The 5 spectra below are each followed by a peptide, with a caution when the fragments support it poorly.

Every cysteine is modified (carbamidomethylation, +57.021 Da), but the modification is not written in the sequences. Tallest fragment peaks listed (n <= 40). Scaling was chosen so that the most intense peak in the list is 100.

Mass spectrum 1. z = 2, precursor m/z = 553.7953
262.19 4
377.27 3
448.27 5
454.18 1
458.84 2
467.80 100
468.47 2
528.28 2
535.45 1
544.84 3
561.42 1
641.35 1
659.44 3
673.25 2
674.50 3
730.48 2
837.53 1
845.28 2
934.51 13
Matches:
1. TAPYILADSR - 0.99
Share of listed intensity explained: 90%
Precursor neutral mass: 1105.576 Da
What each peak is: y_2 = 262.19 | y_3 = 377.27 | y_4 = 448.27 | y_6 = 674.50 | y_8 = 934.51 | y_8²⁺ = 467.80 | b_6 = 659.44 | b_7 = 730.48 | y_8-H2O²⁺ = 458.84 | prec-H2O²⁺ = 544.84

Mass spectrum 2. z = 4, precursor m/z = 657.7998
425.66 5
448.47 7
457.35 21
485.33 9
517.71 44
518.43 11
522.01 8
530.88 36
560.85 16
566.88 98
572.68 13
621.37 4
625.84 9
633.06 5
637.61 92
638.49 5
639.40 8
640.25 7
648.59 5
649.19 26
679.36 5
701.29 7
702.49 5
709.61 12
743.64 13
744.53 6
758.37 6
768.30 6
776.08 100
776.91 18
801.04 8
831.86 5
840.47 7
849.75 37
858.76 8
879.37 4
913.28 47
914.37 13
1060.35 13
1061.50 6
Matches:
1. EVKKDGEYEPAEKPDPDTDYM(+15.99)R - 0.90
Share of listed intensity explained: 41%
Precursor neutral mass: 2627.170 Da
What each peak is: y_5 = 701.29 | y_7 = 913.28 | y_13²⁺ = 776.08 | y_13³⁺ = 517.71 | y_14²⁺ = 840.47 | y_14³⁺ = 560.85 | b_15²⁺ = 858.76 | b_15³⁺ = 572.68 | b_6-H2O = 639.40 | b_12-H2O²⁺ = 679.36 | b_13-H2O²⁺ = 743.64 | y_7²⁺ or a_4 = 457.35 | y_3 or b_4 = 485.33 | y_7 13C = 914.37

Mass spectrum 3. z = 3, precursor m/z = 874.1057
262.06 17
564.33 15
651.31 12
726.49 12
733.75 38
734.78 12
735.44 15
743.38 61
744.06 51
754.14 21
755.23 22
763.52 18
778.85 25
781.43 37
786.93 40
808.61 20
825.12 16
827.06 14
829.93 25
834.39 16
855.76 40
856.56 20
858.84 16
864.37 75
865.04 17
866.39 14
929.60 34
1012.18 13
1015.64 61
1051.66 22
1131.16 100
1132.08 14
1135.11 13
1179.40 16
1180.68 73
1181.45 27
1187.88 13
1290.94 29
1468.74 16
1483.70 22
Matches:
1. IFVCADGISTAPSPSLRDTLQESR - 0.90
Share of listed intensity explained: 35%
Precursor neutral mass: 2619.295 Da
What each peak is: y_2 = 262.06 | y_6 = 733.75 | y_13²⁺ = 743.38 | y_14²⁺ = 778.85 | y_17²⁺ = 929.60 | y_19²⁺ = 1015.64 | y_21²⁺ = 1131.16 | b_7 = 763.52 | y_10-NH3 = 1187.88 | b_13-H2O²⁺ or y_11²⁺ = 651.31 | y_6 13C = 734.78

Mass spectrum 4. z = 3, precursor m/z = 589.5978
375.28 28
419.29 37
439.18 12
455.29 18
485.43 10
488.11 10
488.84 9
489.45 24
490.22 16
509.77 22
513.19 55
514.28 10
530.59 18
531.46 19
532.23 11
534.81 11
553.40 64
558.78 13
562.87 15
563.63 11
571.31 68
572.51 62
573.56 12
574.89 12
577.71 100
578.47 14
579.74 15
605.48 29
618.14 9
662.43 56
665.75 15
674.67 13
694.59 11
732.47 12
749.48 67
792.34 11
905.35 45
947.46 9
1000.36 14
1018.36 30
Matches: unassigned
Precursor neutral mass: 1765.772 Da

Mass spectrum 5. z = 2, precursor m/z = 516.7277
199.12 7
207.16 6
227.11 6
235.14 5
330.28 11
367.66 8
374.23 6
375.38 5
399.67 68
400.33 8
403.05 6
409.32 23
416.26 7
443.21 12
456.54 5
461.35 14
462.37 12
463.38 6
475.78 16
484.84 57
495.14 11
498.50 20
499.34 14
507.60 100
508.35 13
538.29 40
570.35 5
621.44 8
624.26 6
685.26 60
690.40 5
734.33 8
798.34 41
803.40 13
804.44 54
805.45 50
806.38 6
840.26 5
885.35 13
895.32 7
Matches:
1. FSLM(+15.99)ESM(+15.99)R - 0.95
Share of listed intensity explained: 52%
Precursor neutral mass: 1031.441 Da
What each peak is: y_3 = 409.32 | y_4 = 538.29 | y_5 = 685.26 | y_6 = 798.34 | y_6²⁺ = 399.67 | y_7 = 885.35 | y_7²⁺ = 443.21 | b_2 = 235.14 | b_4 = 495.14 | b_5 = 624.26 | b_3-H2O = 330.28 | b_7-H2O = 840.26 | a_2 = 207.16 | prec-H2O²⁺ = 507.60

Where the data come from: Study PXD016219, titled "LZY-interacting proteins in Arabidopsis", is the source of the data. The biological material was derived from Arabidopsis thaliana. The study seeks proteins that interact with LAZY1-LIKE (LZY) proteins, which control the gravitropic set point angle of Arabidopsis roots. GFP-tagged LZY2 and LZY3, or GFP alone as a control, were immunoprecipitated from transgenic seedlings and the co-purified proteins were identified by LC-MS/MS. The proteins had been digested by trypsin. Tandem mass spectra were obtained on LTQ Orbitrap. Fragment m/z values are accurate only to about 0.5.